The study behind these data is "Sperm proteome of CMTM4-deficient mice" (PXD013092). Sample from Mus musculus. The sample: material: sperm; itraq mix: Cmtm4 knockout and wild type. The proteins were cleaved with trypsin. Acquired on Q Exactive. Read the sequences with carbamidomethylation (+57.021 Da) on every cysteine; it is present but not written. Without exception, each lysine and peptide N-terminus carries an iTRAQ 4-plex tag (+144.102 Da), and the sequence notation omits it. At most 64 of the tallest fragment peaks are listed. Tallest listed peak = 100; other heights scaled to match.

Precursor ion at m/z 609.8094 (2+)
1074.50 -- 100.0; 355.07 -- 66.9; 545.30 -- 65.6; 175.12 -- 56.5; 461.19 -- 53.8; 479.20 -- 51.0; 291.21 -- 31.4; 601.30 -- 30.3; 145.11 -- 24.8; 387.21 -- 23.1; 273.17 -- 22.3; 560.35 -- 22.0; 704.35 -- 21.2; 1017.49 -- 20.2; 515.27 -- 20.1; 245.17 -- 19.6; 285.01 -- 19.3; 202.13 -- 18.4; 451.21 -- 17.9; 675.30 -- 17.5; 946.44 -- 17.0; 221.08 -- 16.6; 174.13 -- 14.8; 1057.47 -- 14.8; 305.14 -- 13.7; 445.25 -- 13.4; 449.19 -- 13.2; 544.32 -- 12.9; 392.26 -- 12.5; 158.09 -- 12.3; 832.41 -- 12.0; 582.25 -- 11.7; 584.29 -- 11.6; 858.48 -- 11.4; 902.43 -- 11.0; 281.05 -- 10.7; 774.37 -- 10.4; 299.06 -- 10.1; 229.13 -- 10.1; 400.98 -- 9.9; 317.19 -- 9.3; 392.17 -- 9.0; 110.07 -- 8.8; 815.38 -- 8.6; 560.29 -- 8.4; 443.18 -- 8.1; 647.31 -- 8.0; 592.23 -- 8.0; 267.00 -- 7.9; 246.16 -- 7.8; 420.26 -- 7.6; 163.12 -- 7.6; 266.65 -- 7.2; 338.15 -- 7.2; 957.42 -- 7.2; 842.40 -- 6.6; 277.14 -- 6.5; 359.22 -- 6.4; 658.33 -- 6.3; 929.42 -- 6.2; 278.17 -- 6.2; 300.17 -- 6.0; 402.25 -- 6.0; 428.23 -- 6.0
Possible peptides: {"GANQCVQAAR": "secure"}
Monoisotopic mass: 1217.6057 Da
Mass error: -1.2 ppm
Explained intensity: 38%
Backbone bonds with an ion: 9 of 9
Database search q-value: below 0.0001
Protein: Ribokinase (Rbks, Q8R1Q9)
Order taken from the database: none
Ions assigned: y1 at 175.12 | y2 at 246.16 | y3 at 317.19 | y4 at 445.25 | y5 at 544.32 | y6 at 704.35 | y7 at 832.41 | y9 at 1017.49 | b1 at 202.13 | b2 at 273.17 | b3 at 387.21 | b4 at 515.27 | b5 at 675.30 | b6 at 774.37 | b7 at 902.43 | y1-NH3 at 158.09 | y2-NH3 at 229.13 | y3-NH3 at 300.17 | y4-NH3 at 428.23 | y7-NH3 at 815.38 | y8-NH3 at 929.42 | a1 at 174.13 | a2 at 245.17 | a3 at 359.22 | a5 at 647.31 | parent-NH3++ at 601.30 | tag ion at 145.11